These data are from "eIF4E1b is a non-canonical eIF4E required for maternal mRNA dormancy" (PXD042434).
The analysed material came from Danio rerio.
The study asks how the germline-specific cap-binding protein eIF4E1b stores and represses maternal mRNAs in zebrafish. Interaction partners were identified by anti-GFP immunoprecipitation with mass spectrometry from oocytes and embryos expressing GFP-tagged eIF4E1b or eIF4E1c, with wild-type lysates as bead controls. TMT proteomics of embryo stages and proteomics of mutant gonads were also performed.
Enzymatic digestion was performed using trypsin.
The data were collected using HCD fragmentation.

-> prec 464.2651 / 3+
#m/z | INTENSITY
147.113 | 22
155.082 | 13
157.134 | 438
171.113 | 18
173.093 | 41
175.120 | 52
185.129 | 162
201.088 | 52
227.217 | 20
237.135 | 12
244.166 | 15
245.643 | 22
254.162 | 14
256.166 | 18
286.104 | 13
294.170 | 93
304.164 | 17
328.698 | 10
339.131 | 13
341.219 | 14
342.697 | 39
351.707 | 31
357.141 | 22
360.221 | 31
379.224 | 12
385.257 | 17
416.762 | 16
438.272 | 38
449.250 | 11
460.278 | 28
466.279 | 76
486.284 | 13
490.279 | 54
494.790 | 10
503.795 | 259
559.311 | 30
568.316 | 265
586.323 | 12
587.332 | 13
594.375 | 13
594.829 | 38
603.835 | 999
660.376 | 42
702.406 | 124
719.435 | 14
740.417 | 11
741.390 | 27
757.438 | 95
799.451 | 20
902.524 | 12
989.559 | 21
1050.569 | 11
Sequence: ALAESSLPRPPPR
P(correct): 99%
Competing matches: none in contention
Formula: C61H103N19O18
Share of listed intensity explained: 80%
Backbone bonds with an ion: 9 of 12
Protein match: Double-stranded RNA-binding protein Staufen homolog 2 (stau2, Q7ZW47)
Position in protein: 69-81
Measured neutral mass: 1389.773 Da
Residues the ladder does not order: P8-R9
Fragment ions: 175.120: y1; 466.279: y4; 719.435: y6; 360.221: y6²⁺; 416.762: y7²⁺; 460.278: y8²⁺; 503.795: y9²⁺; 568.316: y10²⁺; 603.835: y11²⁺; 660.376: y12²⁺; 185.129: b2; 256.166: b3; 254.162: y2-H2O; 449.250: y4-NH3; 702.406: y6-NH3; 351.707: y6-NH3²⁺; 902.524: y8-NH3; 989.559: y9-NH3; 494.790: y9-H2O²⁺; 559.311: y10-H2O²⁺; 594.829: y11-H2O²⁺; 157.134: a2; 173.093: internal AE-CO; 201.088: internal AE